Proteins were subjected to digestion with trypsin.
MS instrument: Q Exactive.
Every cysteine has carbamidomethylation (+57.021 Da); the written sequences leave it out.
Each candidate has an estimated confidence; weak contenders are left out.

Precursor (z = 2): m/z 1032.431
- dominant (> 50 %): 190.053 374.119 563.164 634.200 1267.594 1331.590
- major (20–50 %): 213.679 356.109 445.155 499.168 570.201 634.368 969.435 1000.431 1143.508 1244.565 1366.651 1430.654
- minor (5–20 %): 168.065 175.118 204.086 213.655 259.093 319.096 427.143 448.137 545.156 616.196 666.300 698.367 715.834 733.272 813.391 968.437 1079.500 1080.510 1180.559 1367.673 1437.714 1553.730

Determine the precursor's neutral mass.
2062.847 Da [(m/z − 1.00728) × 2].

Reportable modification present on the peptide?
Reportable modification: yes; acetylation on the N-terminus, oxidation on M1 and oxidation on M15.

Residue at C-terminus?
R, arginine.

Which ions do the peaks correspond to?
y1 +R = 175.118; y5 = 698.367; y6 +D = 813.391; y9 +SNE = 1143.508; y10 +T = 1244.565; y11 +S = 1331.590; y11^2 = 666.300; y12 +V = 1430.654; y12^2 = 715.834; b1 +[+42.0106]-M[+15.9949] = 190.053; b2 +E = 319.096; b3 +E = 448.137; b4 +D = 563.164; b5 +A = 634.200; b6 +V = 733.272; y5-64 = 634.368; y10-64 = 1180.559; y11-64 = 1267.594; y12-64 = 1366.651; b4-64 = 499.168; b4-18 = 545.156; b5-64 = 570.201; b5-18 = 616.196; precursor-64^2 = 1000.431; EE internal = 259.093; EED-18 internal = 356.109; EED internal = 374.119; EEDA internal = 445.155

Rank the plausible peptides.
[+42.0106]-M[+15.9949]EEDAVSTSNEDKTM[+15.9949]FR [99%]

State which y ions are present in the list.
y1, y5, y6, y9, y10, y11 and y12.

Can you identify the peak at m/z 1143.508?
Peak at m/z 1143.508, assigned y9: the last 9 residues (SNEDKTMFR), charge 1+.